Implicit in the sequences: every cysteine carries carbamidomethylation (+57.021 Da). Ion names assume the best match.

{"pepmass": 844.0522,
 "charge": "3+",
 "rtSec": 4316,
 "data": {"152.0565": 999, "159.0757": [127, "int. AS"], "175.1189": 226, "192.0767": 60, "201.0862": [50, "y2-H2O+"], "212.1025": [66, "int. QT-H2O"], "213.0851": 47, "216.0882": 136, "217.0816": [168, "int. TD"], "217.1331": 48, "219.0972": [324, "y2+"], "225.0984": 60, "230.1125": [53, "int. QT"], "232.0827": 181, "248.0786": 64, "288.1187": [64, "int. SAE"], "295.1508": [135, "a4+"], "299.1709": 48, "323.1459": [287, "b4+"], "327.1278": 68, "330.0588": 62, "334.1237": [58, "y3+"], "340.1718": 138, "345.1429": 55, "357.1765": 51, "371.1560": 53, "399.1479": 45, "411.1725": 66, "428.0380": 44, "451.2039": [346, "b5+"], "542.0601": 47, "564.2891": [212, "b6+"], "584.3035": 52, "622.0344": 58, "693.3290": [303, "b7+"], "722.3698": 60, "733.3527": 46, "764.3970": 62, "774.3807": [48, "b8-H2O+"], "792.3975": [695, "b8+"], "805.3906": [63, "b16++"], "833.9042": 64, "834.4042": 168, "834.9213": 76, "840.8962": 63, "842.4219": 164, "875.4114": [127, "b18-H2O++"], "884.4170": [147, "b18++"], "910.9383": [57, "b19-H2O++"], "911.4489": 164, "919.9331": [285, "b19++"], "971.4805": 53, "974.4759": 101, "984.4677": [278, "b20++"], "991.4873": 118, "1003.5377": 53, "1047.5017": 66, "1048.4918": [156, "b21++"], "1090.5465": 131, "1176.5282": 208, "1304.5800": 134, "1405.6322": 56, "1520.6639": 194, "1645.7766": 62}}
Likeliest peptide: AGGHQIEVPFTSGRGDASAEQTDAE (99%)
Molecular formula: C104H160N32O42; Precursor mass error: -0.8 ppm; Matched intensity: 47%; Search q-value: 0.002; Source protein: Catalase-peroxidase (katG, Q5LLG6); Residues: 550-574; Protein's organism: Ruegeria pomeroyi; Order not shown by the fragments: A1-H4, P9-D16, A17-S18, A24-E25

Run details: The study's record names Alteromonas macleodii and Ruegeria pomeroyi DSS-3. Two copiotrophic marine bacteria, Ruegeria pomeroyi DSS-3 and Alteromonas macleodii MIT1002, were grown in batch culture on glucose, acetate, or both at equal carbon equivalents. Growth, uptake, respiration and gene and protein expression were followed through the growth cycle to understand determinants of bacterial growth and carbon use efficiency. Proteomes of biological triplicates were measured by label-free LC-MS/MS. Conditions of this sample: strain: DSS-3; material: cells; medium: glucose + acetate. Proteins were digested with trypsin. Source instrument: Orbitrap Fusion.